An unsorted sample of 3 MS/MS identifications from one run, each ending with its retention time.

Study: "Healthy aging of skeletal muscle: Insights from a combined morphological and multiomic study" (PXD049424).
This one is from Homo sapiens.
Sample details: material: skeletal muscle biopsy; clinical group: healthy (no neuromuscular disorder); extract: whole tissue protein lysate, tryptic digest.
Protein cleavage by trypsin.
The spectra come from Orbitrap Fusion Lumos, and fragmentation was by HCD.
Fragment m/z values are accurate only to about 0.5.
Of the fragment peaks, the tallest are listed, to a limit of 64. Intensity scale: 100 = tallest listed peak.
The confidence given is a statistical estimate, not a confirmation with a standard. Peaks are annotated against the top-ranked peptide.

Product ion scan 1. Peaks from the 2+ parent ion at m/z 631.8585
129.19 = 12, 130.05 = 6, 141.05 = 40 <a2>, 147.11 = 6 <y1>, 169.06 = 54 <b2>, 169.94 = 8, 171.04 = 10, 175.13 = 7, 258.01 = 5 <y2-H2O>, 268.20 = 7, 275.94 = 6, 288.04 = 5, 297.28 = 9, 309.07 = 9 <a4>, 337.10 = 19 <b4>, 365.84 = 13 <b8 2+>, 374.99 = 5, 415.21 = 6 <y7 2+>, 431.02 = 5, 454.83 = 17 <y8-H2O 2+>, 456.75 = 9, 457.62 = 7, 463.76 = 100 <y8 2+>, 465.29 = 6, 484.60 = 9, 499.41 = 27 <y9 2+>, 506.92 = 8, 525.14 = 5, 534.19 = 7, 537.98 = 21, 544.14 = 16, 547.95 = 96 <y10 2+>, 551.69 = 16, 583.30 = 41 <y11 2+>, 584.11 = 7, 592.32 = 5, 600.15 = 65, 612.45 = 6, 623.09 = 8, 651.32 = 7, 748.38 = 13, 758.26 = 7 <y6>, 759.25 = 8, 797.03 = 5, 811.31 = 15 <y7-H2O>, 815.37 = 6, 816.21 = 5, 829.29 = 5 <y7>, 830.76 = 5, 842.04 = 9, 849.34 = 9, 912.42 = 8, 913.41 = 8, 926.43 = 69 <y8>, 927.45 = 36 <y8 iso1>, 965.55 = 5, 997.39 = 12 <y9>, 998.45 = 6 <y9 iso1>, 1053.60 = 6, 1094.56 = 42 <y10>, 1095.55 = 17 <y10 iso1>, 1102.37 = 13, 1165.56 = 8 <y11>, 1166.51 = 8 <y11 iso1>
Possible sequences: {"PAPAPAKPKEEK": "99%"}
Eluted at 19.1 min

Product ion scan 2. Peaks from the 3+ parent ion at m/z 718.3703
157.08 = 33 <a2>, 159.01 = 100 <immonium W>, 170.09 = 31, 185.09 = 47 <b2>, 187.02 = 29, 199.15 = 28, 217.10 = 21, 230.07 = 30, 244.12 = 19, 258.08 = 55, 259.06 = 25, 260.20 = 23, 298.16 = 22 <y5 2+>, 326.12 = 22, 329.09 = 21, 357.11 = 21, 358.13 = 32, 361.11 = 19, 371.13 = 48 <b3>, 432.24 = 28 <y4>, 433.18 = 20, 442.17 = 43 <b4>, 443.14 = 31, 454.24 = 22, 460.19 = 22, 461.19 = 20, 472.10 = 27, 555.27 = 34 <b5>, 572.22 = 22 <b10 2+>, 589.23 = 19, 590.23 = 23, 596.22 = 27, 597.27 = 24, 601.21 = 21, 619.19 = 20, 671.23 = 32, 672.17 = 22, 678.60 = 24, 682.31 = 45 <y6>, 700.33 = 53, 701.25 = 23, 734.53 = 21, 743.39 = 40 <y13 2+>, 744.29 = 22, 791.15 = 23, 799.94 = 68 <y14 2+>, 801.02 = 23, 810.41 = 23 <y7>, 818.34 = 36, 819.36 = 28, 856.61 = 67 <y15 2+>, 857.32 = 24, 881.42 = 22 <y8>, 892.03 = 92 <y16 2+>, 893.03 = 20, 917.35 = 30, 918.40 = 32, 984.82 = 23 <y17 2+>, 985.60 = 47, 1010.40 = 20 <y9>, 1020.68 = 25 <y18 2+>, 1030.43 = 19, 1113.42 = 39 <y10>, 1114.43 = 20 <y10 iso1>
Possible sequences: {"LAWALIEDKCEAQSYTAIK": "99%"}
Eluted at 62.7 min

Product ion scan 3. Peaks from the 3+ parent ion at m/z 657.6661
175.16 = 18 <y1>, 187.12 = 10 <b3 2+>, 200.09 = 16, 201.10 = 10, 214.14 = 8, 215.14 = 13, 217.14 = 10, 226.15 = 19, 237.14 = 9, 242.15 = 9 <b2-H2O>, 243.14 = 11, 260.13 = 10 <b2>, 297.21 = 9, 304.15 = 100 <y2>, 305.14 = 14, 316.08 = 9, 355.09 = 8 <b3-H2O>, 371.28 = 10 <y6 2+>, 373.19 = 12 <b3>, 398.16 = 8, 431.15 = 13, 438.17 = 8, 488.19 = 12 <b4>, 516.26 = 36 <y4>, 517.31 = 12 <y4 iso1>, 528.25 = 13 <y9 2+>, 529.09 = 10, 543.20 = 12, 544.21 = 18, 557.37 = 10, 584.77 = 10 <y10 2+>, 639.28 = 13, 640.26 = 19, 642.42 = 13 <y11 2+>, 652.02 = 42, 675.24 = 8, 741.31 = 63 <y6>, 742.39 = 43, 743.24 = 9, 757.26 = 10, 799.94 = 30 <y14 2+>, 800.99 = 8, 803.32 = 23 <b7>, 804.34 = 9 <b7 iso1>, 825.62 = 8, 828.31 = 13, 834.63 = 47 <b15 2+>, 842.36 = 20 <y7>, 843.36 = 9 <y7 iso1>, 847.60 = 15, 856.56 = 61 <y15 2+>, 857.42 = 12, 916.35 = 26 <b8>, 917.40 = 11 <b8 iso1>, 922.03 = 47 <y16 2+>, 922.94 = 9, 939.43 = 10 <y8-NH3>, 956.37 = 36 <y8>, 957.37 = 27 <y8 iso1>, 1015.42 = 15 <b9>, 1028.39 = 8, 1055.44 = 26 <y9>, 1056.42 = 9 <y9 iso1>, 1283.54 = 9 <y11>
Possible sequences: {"KMLDAEDIVNTPKPDER": "99%"}
Eluted at 34.6 min